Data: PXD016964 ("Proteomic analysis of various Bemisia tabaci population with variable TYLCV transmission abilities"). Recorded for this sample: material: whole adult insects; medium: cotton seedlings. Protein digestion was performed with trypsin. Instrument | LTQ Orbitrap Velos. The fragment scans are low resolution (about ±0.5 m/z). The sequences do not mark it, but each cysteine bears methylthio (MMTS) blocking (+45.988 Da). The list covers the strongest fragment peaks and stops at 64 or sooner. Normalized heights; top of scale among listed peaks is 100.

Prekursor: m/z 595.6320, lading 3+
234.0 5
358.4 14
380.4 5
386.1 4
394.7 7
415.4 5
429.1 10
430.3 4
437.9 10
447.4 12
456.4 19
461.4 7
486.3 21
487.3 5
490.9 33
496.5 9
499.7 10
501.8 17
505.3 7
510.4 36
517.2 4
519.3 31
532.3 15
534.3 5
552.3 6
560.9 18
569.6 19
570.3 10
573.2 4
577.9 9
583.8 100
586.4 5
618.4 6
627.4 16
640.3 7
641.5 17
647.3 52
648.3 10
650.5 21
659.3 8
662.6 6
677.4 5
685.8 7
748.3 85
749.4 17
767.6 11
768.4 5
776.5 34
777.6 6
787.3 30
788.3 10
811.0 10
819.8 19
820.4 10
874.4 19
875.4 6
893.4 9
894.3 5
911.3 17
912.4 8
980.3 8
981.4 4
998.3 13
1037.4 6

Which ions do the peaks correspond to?
234.0 -> y2; 429.1 -> b9-NH3(2+) or b9-H2O(2+); 437.9 -> b9(2+); 456.4 -> y8(2+); 461.4 -> y4; 486.3 -> b5; 487.3 -> b5 M+1; 490.9 -> y9-H2O(2+); 499.7 -> y9(2+); 510.4 -> b10-H2O(2+); 519.3 -> b10(2+); 532.3 -> y5; 560.9 -> b11-H2O(2+); 569.6 -> b11(2+); 573.2 -> y10(2+); 627.4 -> b12(2+); 640.3 -> b7; 641.5 -> y12-H2O(2+); 647.3 -> y6; 648.3 -> y6 M+1; 650.5 -> y12(2+); 685.8 -> y13(2+); 748.3 -> y7; 749.4 -> y7 M+1; 776.5 -> b15(2+); 787.3 -> b8; 788.3 -> b8 M+1; 811.0 -> b16-H2O(2+); 819.8 -> b16(2+) or y16-H2O(2+); 874.4 -> b9; 875.4 -> b9 M+1; 893.4 -> y8-H2O; 894.3 -> y8-H2O M+1; 911.3 -> y8; 912.4 -> y8 M+1; 998.3 -> y9; 1037.4 -> b10

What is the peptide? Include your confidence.
KTGQAPGFSYTDANISK
P(correct): 99%